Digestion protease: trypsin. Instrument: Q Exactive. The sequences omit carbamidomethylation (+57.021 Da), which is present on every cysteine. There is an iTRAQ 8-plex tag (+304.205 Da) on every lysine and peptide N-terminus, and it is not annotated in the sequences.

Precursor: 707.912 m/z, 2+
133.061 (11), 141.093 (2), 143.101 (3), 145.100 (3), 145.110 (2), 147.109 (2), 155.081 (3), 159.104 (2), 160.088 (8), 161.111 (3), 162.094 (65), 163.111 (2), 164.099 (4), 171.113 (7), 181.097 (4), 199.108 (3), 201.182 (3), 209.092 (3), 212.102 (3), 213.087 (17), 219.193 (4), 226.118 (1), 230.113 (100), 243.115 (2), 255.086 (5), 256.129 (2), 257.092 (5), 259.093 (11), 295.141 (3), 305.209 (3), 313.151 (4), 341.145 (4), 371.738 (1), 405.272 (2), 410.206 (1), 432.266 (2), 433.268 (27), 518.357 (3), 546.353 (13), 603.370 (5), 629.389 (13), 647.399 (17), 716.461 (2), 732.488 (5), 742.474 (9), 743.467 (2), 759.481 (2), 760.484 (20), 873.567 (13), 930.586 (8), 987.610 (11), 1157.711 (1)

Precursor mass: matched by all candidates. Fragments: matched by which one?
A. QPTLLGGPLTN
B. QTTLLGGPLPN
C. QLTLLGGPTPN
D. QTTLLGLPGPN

Option: C; peptide: QLTLLGGPTPN. Matches among the b and y ions: 2 for A, 3 for B, 9 for C and 3 for D.

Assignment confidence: confident, 99%
Annotated peaks: y1 at 133.061, y2 at 230.113, b1 at 433.268, b2 at 546.353, b3 at 647.399, b4 at 760.484, b5 at 873.567, b6 at 930.586, b7 at 987.610, y2-18 at 212.102, y2-17 at 213.087, y3-18 at 313.151, y4-18 at 410.206, b3-18 at 629.389, b4-18 at 742.474, a1 at 405.272, a2 at 518.357, a4 at 732.488, internal GP at 155.081, internal LG at 171.113, internal PT-18 at 181.097, internal PT at 199.108, internal GPT at 256.129, cleaved tag at 305.209